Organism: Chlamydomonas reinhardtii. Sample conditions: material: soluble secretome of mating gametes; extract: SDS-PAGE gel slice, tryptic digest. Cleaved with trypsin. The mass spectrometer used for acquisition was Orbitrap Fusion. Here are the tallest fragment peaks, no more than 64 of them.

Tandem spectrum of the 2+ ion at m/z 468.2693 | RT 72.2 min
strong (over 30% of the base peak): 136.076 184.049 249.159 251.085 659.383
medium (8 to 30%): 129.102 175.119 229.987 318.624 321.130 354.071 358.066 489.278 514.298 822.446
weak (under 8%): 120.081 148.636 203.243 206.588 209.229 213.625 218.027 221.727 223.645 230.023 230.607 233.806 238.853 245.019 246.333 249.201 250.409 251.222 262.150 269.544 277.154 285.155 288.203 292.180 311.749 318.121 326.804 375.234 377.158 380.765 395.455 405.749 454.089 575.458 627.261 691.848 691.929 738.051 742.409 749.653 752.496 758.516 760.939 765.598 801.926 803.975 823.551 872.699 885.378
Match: LYGLNISR
ID confidence: secure
Modifications: none
Chemical formula: C42H70N12O12
Bond coverage: 6 of 7
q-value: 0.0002
Source protein: PPM-type phosphatase domain-containing protein (CHLRE_04g212300v5, A0A2K3DTX8)
Taxon: Chlamydomonas reinhardtii
Order taken from the database: G3-L4
Fragment ions:
imm(Y) 136.08
y1 175.12
a2 249.16
y2 262.15
b2 277.15
int GLN 285.16
y3 375.23
y4 489.28
y6 659.38
y7 822.45